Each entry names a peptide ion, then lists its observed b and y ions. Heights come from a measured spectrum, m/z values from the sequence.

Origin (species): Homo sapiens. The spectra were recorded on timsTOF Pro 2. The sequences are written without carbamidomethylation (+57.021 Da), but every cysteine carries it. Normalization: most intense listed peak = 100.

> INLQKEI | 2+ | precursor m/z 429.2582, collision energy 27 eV
228.134 : 33 "b2"
341.218 : 45 "b3"
389.239 : 100 "y3"
469.277 : 66 "b4"
517.298 : 26 "y4"
630.382 : 27 "y5"
726.414 : 45 "b6"
744.425 : 34 "y6"

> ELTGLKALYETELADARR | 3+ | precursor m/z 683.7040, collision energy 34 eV
243.134 : 23 "b2"
294.664 : 22 "y5^2+"
344.182 : 22 "b3"
351.206 : 42 "y6^2+"
401.203 : 60 "b4"
402.257 : 26 "y3"
466.251 : 39 "y8^2+"
514.287 : 41 "b5"
517.284 : 69 "y4"
530.773 : 38 "y9^2+"
588.321 : 12 "y5"
612.304 : 56 "y10^2+"
668.846 : 13 "y11^2+"
704.365 : 100 "y12^2+"
713.419 : 11 "b7"
731.395 : 27 "b13^2+"
768.412 : 23 "y13^2+"
824.954 : 44 "y14^2+"
826.503 : 44 "b8"
853.465 : 39 "y15^2+"
903.989 : 39 "y16^2+"
931.496 : 27 "y8"
960.531 : 28 "y17^2+"
1219.657 : 23 "b11"
1348.699 : 10 "b12"
1648.902 : 10 "y14"

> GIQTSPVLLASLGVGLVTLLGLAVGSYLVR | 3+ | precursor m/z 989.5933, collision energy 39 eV
299.171 : 82 "b3"
387.271 : 74 "y3"
489.293 : 100 "y9^2+"
550.335 : 39 "y4"
637.367 : 49 "y5"
694.388 : 46 "y6"
793.457 : 18 "y7"
864.494 : 37 "y8"
909.540 : 19 "b9"
950.585 : 82 "y19^2+"
980.578 : 21 "b10"
1034.599 : 49 "y10"
1067.609 : 21 "b11"
1147.683 : 18 "y11"
1237.715 : 19 "b13"
1260.767 : 39 "y12"

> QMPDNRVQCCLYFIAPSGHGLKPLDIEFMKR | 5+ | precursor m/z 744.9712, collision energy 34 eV
260.106 : 34 "b2"
291.165 : 48 "y4^2+"
355.686 : 35 "y5^2+"
357.159 : 36 "b3"
412.228 : 53 "y6^2+"
434.254 : 46 "y3"
565.247 : 53 "b9^2+"
574.810 : 42 "y9^2+"
581.323 : 13 "y4"
645.263 : 29 "b10^2+"
701.805 : 52 "b11^2+"
710.365 : 96 "y5"
742.330 : 59 "b6"
820.951 : 86 "y14^2+"
823.449 : 51 "y6"
856.871 : 52 "b13^2+"
864.467 : 57 "y15^2+"
912.993 : 100 "y16^2+"
938.476 : 31 "y7"
948.512 : 100 "y17^2+"
969.457 : 42 "b8"
1005.054 : 51 "y18^2+"
1051.560 : 58 "y8"
1078.588 : 31 "y19^2+"
1148.613 : 37 "y9"
1160.120 : 11 "y20^2+"
1276.708 : 12 "y10"

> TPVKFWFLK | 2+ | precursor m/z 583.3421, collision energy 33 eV
260.197 : 53 "y2"
593.345 : 100 "y4"
740.413 : 84 "y5"
868.508 : 22 "y6"
1064.629 : 27 "y8"

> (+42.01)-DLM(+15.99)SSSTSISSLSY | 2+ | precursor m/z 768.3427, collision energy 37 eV
469.229 : 94 "y4"
505.196 : 90 "b4"
556.261 : 84 "y5"
679.260 : 100 "b6"
756.377 : 19 "y7"
857.425 : 100 "y8"